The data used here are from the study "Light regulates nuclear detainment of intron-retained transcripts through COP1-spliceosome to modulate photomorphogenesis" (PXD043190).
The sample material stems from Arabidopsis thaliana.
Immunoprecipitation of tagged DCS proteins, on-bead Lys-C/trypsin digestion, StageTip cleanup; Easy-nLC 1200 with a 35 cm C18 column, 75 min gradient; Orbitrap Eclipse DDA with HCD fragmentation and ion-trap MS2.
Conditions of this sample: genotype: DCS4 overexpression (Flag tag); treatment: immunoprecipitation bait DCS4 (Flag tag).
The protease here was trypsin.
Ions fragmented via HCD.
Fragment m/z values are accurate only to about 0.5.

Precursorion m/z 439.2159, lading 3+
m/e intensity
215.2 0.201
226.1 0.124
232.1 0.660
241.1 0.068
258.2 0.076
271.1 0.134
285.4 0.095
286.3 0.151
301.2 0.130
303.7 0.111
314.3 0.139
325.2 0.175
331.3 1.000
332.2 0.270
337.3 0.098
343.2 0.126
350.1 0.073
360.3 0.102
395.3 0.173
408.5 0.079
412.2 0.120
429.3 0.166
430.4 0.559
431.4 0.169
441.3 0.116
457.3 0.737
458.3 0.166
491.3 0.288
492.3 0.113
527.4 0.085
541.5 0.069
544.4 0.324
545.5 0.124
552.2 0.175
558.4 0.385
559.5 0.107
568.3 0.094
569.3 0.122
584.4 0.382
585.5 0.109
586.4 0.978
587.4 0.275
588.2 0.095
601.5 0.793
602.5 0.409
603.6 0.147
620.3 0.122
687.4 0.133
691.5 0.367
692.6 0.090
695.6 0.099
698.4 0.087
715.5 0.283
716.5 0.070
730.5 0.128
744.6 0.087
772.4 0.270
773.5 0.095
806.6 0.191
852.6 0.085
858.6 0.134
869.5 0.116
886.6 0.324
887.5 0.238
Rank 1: REGNEEGNVVGR
Probability: 99%
PTMs: none
Elemental formula: C51H86N20O21
Precursor error: -1.3 ppm
Measured neutral mass: 1314.626 Da
Specificity: one end was not made by the enzyme
Ions assigned: y_2 +GR at 232.1 | y_3 +V at 331.3 | y_4 +V at 430.4 | y_5 +N at 544.4 | y_6 +G at 601.5 | y_6 2+ at 301.2 | y_7 +E at 730.5 | b_2 +RE at 286.3 | b_3 +G at 343.2 | b_4 +N at 457.3 | b_5 +E at 586.4 | b_7 +EG at 772.4 | b_8 +N at 886.6 | y_2-NH3 at 215.2 | y_3-NH3 at 314.3 | y_5-NH3 at 527.4 | b_5-H2O at 568.3 | b_5-NH3 at 569.3 | a_2 at 258.2 | a_4 at 429.3 | a_5 at 558.4 | y_4 iso1 at 431.4 | b_4 iso1 at 458.3 | y_5 iso1 at 545.5 | b_5 iso1 at 587.4 | y_6 iso1 at 602.5 | b_7 iso1 at 773.5 | b_8 iso1 at 887.5